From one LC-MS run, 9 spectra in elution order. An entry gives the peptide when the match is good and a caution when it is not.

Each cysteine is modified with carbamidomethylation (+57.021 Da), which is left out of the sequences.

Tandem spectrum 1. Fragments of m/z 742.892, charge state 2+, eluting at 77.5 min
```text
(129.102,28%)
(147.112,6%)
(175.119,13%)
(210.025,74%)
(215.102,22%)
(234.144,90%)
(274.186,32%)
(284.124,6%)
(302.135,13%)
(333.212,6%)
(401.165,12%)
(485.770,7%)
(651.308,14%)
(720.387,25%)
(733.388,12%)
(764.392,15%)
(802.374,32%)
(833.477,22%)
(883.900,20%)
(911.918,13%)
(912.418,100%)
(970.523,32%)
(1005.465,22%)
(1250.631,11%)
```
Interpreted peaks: y1 147.112 | y2 234.144 | y3 333.212 | y7 720.387 | y8 833.477 | y9 970.523 | y9^2 485.770 | b4 401.165 | b6 651.308 | b7 764.392 | b12 1250.631 | y1-H2O 129.102 | parent-H2O^2 733.388
Possible sequences:
* AAEELHLTQSAVSK picked at isotope +1 (99%)
Formula: C63H106N18O23
Theoretical neutral mass: 1482.7678 Da
Share of listed intensity explained: 45%
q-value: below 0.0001

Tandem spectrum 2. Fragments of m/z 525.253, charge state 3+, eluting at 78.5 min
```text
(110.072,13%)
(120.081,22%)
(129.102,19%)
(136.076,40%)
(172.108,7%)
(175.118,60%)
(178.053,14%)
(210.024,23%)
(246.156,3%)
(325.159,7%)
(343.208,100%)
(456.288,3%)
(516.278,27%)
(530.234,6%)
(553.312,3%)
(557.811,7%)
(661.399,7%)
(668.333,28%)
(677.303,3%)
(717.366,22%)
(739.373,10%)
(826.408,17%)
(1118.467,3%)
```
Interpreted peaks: y1 175.118 | y2 246.156 | y3 343.208 | y3^2 172.108 | y4 456.288 | y5 553.312 | y6 668.333 | y7 739.373 | y8 826.408 | b4 530.234 | b5 677.303 | immonium H 110.072 | immonium F 120.081 | immonium Y 136.076
Possible sequences:
* YTHQFASADN[-17.0265]IPAR (75%)

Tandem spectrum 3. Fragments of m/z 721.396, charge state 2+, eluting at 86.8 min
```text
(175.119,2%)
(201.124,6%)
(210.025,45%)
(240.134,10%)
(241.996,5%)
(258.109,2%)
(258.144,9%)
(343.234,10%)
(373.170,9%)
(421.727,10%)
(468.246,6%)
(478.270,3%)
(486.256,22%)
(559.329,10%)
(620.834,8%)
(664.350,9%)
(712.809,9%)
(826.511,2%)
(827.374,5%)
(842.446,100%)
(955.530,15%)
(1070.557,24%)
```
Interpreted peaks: y1 175.119 | y4 559.329 | y7 842.446 | y7^2 421.727 | y8 955.530 | y8^2 478.270 | y9 1070.557 | y11^2 620.834 | y12^2 664.350 | b2 201.124 | b3 258.144 | b5 486.256 | b3-H2O 240.134 | b5-H2O 468.246 | internal SGID 373.170
Possible sequences:
* LSGIDLPADKQQR picked at isotope +1 (75%)
* LSGIDLPADQQKR picked at isotope +1 (25%)
The evidence is split between these peptides.

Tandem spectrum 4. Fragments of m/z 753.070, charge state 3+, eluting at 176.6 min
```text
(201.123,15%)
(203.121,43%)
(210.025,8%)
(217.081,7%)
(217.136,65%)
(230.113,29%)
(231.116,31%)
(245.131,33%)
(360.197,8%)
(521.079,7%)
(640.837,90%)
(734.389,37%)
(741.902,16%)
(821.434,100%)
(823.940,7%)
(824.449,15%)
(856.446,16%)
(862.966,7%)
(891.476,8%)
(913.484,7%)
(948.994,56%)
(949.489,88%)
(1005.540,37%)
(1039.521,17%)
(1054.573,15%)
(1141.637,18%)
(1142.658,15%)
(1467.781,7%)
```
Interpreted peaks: y9 891.476 | y11 1141.637 | y15 1467.781 | y15^2 734.389 | y18^2 862.966 | y19^2 913.484 | b2 231.116 | y22-NH3^2 1054.573 | a2 203.121 | internal TGA 230.113
Possible sequences:
* MVSLTGSIPTGAHIISATADSVK picked at isotope +1 (90%)
Formula: C97H166N26O33S
Theoretical neutral mass: 2255.1831 Da
Share of listed intensity explained: 25%
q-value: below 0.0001

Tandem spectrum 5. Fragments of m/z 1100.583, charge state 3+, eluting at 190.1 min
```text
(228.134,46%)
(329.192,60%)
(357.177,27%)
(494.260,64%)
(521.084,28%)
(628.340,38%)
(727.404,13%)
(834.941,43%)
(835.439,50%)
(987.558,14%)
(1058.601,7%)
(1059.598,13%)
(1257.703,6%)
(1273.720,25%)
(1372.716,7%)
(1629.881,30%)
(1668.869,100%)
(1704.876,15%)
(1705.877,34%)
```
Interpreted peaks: y3 329.192 | y6 628.340 | y7 727.404 | y9 987.558 | y10 1058.601 | y12 1257.703 | y13 1372.716 | y16 1668.869 | y16^2 834.941 | b2 228.134 | b3 357.177 | b15 1629.881 | y16^2 iso1 835.439 | y10 iso1 1059.598
Possible sequences:
* NLEPAVKDKAVSYLTPQADQAAFLVGEIPGR picked at isotope +2 (85%)
Formula: C148H237N39O46
Theoretical neutral mass: 3296.7405 Da
Share of listed intensity explained: 73%
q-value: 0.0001

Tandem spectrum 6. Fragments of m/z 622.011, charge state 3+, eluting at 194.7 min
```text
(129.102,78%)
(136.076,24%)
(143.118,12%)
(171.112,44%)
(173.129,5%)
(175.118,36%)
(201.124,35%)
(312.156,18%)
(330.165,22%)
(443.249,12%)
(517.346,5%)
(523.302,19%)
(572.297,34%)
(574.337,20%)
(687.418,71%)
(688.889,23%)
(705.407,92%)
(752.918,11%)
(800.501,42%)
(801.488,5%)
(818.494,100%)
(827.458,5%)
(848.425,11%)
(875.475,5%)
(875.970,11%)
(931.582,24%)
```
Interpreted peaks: y1 175.118 | y4 517.346 | y6 705.407 | y7 818.494 | y8 931.582 | y12^2 688.889 | y13^2 752.918 | y16^2 875.475 | b2 171.112 | a2 143.118 | y16^2 iso1 875.970
Possible sequences:
* LGSTQSMNLILGMTLKR picked at isotope +1 (99%)
Formula: C79H143N23O24S2
Theoretical neutral mass: 1862.0118 Da
Share of listed intensity explained: 47%
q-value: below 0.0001

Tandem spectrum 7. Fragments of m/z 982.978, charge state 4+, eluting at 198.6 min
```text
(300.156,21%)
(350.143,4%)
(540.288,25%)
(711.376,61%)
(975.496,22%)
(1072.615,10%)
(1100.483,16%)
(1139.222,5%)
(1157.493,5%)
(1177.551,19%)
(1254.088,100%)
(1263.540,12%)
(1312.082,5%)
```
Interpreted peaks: y9 1100.483 | y10 1157.493 | y23^2 1254.088 | b3 300.156 | b10 1072.615 | b13^2 711.376
Possible sequences:
* LADVDGLKIFPHDPGTLPNREDDLAAGMDEYVNMAK picked at isotope +1 (60%)

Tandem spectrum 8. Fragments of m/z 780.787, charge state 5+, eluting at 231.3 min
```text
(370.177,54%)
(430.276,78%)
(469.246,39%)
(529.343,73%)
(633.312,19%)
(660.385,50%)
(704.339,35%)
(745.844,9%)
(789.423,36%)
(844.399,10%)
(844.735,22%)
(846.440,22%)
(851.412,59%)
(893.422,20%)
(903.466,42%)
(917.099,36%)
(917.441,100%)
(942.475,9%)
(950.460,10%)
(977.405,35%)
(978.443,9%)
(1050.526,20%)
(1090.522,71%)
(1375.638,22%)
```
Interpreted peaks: y4 430.276 | y5 529.343 | y6 660.385 | y7 789.423 | y8 903.466 | y9 1050.526 | b23^3 844.399 | b24^3 893.422 | b25^3 917.099 | b15-H2O^2 851.412 | b23^3 iso1 844.735 | b25^3 iso1 917.441
Possible sequences:
* MIMHPANPKLDDQDLSAIRDPDGFAVFNEMVALAR picked at isotope +2 (55%)
* MIMHPAN[+0.9840]PKLDDQDLSAIRDPDGFAVFNEMVALAR picked at isotope +1 (25%)
* MIMHPANPKLDDQ[+0.9840]DLSAIRDPDGFAVFNEMVALAR picked at isotope +1 (10%)
Deamidation and a 13C precursor both add about 1 Da.

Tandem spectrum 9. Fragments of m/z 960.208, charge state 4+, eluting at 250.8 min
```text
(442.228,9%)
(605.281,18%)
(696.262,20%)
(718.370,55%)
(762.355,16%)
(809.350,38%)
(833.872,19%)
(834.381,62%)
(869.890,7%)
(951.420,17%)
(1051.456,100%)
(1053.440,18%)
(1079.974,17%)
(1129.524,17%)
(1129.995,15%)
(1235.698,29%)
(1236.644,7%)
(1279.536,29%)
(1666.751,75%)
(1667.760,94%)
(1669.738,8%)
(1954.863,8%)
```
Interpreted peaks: y5 696.262 | y6 809.350 | y9 1051.456 | b7 718.370 | y30-NH3^2 1667.760
Possible sequences:
* IGIEAAYPPFAFKQPDGSIAGFDYDIGNALCEEMK picked at isotope +3 (60%)

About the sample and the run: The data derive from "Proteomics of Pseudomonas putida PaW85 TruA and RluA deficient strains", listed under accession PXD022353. Species of origin: Pseudomonas putida KT2440. Conditions of this sample: strain: PaW85 (KT2440 isogenic); material: whole cells; genotype: truA deletion; medium: M9 glucose + casamino acids; time: mid-log phase. Protein cleavage by trypsin. Run on LTQ Orbitrap XL.